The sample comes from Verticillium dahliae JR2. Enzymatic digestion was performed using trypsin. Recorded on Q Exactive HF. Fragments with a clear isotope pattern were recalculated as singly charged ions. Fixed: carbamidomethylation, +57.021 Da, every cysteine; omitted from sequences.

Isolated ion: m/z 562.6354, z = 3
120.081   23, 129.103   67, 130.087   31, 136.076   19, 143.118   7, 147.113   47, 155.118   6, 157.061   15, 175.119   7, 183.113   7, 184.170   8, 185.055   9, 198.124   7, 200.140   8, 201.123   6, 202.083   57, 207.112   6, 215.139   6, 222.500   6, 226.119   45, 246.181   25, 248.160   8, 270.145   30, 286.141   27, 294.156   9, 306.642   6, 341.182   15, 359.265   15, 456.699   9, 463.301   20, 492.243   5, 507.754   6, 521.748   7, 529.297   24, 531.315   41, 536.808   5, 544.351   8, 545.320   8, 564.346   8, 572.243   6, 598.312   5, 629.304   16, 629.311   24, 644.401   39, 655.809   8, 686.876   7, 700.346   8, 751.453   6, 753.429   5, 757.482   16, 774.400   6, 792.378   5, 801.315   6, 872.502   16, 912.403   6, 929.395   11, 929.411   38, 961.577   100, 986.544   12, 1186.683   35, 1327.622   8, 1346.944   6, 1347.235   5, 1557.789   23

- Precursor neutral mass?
  Subtract 1.00728 from the m/z and multiply the result by 3: 1684.884 Da.

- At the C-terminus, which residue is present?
  Lysine (K)

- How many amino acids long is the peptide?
  Residues: 15.

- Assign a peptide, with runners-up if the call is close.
  KAYEHANDLLGDIVK (confidence 99%)

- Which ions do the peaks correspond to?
  129.10 [y1-H2O]; 130.09 [y1-NH3]; 136.08 [immonium Y]; 147.11 [y1]; 183.11 [b2-NH3]; 200.14 [b2]; 246.18 [y2]; 286.14 [internal LGD]; 306.64 [b5-NH3^2]; 359.27 [y3]; 456.70 [b8-NH3^2]; 492.24 [b4]; 521.75 [b9^2]; 529.30 [y10^2]; 531.32 [y5]; 629.30 [b5]; 644.40 [y6]; 655.81 [b12-NH3^2]; 700.35 [b6]; 757.48 [y7]; 872.50 [y8]; 929.41 [b8]; 986.54 [y9]; 1327.62 [b12]; 1557.79 [y14]

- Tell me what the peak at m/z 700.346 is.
  m/z 700.346 corresponds to b6, i.e. the first 6 residues (KAYEHA), charge 1+.